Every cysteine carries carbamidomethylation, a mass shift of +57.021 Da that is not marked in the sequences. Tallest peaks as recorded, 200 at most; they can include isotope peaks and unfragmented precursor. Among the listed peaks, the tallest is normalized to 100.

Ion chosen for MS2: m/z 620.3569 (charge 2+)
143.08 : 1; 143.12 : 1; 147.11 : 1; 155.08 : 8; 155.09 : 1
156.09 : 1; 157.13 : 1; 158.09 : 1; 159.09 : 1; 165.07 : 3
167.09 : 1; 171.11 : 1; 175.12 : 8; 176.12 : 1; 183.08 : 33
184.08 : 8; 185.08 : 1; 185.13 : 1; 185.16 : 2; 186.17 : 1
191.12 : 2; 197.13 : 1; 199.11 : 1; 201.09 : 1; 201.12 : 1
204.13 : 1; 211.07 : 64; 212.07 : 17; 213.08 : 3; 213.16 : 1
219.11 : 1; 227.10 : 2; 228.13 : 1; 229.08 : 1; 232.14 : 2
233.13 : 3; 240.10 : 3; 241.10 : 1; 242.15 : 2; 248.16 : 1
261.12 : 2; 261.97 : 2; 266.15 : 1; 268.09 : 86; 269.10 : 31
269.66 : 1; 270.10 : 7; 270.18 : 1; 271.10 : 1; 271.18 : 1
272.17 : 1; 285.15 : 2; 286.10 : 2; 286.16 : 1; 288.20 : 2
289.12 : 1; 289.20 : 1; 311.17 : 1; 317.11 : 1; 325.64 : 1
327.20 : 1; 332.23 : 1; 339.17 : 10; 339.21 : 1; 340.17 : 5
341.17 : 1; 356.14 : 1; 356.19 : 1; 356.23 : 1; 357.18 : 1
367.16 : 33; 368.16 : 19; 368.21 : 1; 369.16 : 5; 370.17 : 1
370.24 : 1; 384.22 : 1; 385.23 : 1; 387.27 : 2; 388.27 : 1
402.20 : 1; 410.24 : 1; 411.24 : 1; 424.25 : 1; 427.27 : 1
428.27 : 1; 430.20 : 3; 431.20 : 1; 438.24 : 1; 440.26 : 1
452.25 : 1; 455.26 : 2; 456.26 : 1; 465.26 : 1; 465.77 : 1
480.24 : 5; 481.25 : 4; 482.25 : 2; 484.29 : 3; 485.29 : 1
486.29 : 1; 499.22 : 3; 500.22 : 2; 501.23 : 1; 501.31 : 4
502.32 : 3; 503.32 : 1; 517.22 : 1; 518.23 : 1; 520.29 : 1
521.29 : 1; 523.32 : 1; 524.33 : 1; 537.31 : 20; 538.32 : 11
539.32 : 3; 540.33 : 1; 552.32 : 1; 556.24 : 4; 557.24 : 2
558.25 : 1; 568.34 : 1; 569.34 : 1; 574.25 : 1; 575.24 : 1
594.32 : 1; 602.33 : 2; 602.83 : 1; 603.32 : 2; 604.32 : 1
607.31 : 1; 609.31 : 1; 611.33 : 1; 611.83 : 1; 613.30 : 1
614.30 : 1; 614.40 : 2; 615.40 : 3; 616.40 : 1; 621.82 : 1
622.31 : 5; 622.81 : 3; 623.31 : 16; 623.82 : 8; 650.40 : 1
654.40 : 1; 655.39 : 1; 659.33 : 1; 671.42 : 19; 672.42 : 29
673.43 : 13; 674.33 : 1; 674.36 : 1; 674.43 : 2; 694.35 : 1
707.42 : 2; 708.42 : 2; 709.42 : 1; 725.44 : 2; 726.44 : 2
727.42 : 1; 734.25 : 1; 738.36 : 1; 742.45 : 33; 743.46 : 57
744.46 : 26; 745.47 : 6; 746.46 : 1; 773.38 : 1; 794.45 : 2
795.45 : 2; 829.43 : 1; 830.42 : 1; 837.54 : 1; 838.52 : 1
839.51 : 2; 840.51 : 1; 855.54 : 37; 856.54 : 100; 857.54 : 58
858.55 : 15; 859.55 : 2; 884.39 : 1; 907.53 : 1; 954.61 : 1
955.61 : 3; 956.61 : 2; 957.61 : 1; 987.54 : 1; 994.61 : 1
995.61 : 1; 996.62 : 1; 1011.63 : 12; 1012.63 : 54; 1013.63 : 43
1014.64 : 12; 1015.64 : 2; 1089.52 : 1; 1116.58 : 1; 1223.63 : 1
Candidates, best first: no peptide assigned

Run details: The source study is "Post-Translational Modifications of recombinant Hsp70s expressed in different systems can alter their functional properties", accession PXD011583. Recorded for this sample: extract: in-gel trypsin digest. Run on Q Exactive.